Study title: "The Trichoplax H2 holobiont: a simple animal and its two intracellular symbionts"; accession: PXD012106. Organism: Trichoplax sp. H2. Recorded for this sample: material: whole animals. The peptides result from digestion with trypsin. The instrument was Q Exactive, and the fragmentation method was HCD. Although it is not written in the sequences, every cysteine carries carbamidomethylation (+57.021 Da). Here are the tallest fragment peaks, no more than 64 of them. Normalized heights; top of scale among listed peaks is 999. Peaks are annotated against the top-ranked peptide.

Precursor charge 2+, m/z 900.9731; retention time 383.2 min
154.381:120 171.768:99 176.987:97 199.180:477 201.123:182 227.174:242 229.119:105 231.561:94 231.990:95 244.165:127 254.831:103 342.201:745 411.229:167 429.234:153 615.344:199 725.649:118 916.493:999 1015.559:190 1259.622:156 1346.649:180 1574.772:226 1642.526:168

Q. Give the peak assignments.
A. 199.18 -> a2+, 201.12 -> int LS, 227.17 -> b2+, 229.12 -> int ID, 244.17 -> y2+, 342.20 -> b3+, 429.23 -> int IDLS, 615.34 -> y6+, 916.49 -> y9+, 1015.56 -> y10+, 1259.62 -> y12+, 1346.65 -> y13+, 1574.77 -> y15+

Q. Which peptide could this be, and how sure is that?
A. LIDLSEDVGMLSVQGPK
Posterior probability: 99%